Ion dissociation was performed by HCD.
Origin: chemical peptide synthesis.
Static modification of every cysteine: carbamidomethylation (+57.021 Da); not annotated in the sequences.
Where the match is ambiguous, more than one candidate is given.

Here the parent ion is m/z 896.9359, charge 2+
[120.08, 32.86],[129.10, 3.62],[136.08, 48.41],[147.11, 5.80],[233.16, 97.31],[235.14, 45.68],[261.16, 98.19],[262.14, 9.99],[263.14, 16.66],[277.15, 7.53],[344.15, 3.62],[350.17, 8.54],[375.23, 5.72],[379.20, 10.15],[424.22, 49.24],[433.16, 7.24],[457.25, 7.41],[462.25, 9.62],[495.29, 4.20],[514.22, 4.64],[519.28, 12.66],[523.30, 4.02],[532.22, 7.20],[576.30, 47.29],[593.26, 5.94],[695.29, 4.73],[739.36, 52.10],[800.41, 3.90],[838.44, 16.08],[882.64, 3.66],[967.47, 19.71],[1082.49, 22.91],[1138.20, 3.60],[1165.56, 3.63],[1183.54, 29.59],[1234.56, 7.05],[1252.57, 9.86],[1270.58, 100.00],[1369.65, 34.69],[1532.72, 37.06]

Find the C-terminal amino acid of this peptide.
Lysine, written K.

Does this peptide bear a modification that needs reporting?
Modifications to report: none.

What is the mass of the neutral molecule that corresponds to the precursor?
In daltons, 1791.857, from (m/z − 1.00728) × 2.

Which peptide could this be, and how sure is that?
1) FIYVSTDEVYGGSLDK, probability 0.99

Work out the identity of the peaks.
y1 +K 147.11; y2 +D 262.14; y3 +L 375.23; y4 +S 462.25; y5 +G 519.28; y6 +G 576.30; y7 +Y 739.36; y8 +V 838.44; y9 +E 967.47; y10 +D 1082.49; y11 +T 1183.54; y12 +S 1270.58; y13 +V 1369.65; y14 +Y 1532.72; b2 +FI 261.16; b3 +Y 424.22; b4 +V 523.30; y1-18 129.10; y12-18 1252.57; a2 233.16; a4 495.29; int. YV-28 235.14; int. YV 263.14; int. IY 277.15; int. DEV 344.15; int. YVS 350.17; int. STDE 433.16; immonium F 120.08; immonium Y 136.08

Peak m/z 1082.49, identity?
m/z 1082.49 is due to y10, that is, the last 10 residues (DEVYGGSLDK), charge 1+.

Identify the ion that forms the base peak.
For m/z 1270.58, the assignment is y12: the last 12 residues (STDEVYGGSLDK), charge 1+.